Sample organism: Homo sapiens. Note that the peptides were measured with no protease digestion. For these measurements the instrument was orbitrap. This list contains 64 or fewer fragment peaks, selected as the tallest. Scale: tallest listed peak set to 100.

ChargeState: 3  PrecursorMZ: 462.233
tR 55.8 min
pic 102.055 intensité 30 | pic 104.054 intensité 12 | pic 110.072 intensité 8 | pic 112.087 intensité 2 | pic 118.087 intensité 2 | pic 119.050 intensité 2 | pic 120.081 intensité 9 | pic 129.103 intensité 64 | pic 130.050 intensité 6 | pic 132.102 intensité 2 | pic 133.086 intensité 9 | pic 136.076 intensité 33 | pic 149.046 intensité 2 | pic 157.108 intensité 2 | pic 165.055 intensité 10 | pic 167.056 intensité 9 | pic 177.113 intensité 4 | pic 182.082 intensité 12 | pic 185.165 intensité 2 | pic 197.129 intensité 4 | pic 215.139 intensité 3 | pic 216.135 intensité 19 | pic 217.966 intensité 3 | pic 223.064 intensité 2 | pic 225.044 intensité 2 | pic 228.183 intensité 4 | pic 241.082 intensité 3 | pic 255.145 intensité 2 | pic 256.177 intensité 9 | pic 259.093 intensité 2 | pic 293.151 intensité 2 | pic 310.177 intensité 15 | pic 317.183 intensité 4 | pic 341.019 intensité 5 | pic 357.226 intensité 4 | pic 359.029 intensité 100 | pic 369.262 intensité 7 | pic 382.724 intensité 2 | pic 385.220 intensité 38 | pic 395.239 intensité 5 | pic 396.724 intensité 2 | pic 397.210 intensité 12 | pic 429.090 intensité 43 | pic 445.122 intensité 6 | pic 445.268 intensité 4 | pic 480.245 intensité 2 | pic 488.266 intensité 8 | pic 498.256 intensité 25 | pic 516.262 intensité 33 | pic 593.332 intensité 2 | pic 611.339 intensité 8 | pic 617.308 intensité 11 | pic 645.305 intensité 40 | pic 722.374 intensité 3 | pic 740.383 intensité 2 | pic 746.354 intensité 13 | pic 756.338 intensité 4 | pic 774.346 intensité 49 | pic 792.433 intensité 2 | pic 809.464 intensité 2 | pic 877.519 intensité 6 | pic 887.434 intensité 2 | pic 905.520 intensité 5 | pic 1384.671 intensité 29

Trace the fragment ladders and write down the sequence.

Since the precursor at m/z 462.233 has charge 3+, its neutral mass is 1383.677 Da.

y ions in order from the C-terminus, measured from water plus a proton (19.018):
y1 182.082: +163.064 = Y
y2 310.177: +128.095 = K
y3 397.210: +87.033 = S
y4 498.256: +101.046 = T
y5 611.339: +113.083 = L/I
y6 740.383: +129.044 = E
What is left from the last y ion to MH+: 644.30 = a gap of unknown composition

For the b series, read from the N-terminus and start from a proton (1.007):
b2 256.177: +255.170 = a gap that fits R + V (order open)
b3 385.220: +129.043 = E
b4 516.262: +131.042 = M
b5 645.305: +129.043 = E
b6 774.346: +129.041 = E
b7 887.434: +113.088 = L/I

That gives [255.170]EMEELTSKY; these steps do not settle the rest. L stands for leucine or isoleucine, which have the same mass.

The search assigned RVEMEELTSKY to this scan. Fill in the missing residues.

RV weighs 255.170, for the gap of 255.170.
Peptide mass: 1383.670 Da (calculated).

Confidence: 0.99
Ions assigned: 102.055 -> immonium E | 104.054 -> immonium M | 112.087 -> immonium R-NH3 | 136.076 -> immonium Y | 182.082 -> y1 | 197.129 -> LT-H2O internal | 215.139 -> LT internal | 216.135 -> SK internal | 228.183 -> a2 | 241.082 -> EE-H2O internal | 256.177 -> b2 | 259.093 -> EE internal | 293.151 -> y2-NH3 | 310.177 -> y2 | 317.183 -> TSK internal | 357.226 -> a3 | 385.220 -> b3 | 397.210 -> y3 | 480.245 -> y4-H2O | 488.266 -> a4 | 498.256 -> y4 | 516.262 -> b4 | 593.332 -> y5-H2O | 611.339 -> y5 | 617.308 -> a5 | 645.305 -> b5 | 722.374 -> y6-H2O | 740.383 -> y6 | 746.354 -> a6 | 756.338 -> b6-H2O | 774.346 -> b6 | 887.434 -> b7